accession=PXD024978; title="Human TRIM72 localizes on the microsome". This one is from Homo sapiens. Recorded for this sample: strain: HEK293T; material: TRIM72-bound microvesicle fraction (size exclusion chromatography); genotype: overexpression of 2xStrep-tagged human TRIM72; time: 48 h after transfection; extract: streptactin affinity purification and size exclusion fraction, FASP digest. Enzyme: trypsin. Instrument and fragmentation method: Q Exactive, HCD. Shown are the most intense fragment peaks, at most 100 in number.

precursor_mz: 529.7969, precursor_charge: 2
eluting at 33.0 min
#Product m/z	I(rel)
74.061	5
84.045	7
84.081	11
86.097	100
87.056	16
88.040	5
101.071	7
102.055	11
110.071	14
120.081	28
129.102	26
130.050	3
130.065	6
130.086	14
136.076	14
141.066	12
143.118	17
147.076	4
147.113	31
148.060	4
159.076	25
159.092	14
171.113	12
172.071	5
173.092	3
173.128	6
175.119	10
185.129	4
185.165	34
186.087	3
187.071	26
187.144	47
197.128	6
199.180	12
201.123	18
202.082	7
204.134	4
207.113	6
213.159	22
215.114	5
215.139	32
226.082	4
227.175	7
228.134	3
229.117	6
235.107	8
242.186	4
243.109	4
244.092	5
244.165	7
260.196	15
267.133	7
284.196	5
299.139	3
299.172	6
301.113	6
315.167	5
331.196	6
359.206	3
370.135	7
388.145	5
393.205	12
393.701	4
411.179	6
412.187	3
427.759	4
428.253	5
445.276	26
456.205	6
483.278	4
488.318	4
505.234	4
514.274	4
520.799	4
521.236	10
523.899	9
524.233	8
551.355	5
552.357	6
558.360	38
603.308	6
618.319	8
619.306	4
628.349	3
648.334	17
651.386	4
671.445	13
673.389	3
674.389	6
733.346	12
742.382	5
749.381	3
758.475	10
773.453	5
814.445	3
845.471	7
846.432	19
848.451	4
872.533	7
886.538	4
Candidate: GENSILGQLK [0.99]
Molecular formula: C45H79N13O16 | Theoretical neutral mass: 1057.5768 Da | Precursor mass error: +2.3 ppm | Protein: Phospholipase D1 (PLD1, Q13393) | Residues: 853-862 | Taxon: Homo sapiens | Measured neutral mass: 1057.579 Da | Order not fixed by the main ion series: G1-E2, G7-Q8
Fragment ions: immonium L/I (86.097), y5 (558.360), y1 (147.113), y4 (445.276), b2 (187.071), y1-H2O (129.102), a2 (159.076), immonium N (87.056), y2 (260.196), y1-NH3 (130.086), y6 (671.445), immonium K-NH3 (84.081), immonium E (102.055), y7 (758.475), b4-H2O (370.135), immonium E-H2O (84.045), immonium Q (101.071), b3 (301.113), internal-LGQ (299.172), b4 (388.145), y4-NH3 (428.253), internal-NSI (315.167), internal-ILG (284.196), y2-H2O (242.186), y8-H2O^2+ (427.759)
Another precursor seems to contribute: TLLDIDNTR, 2+, precursor 530.78. Ions: y1 (175.119), b2 (215.139), y4 (505.234), y5 (618.319), y6 (733.346), y7 (846.432)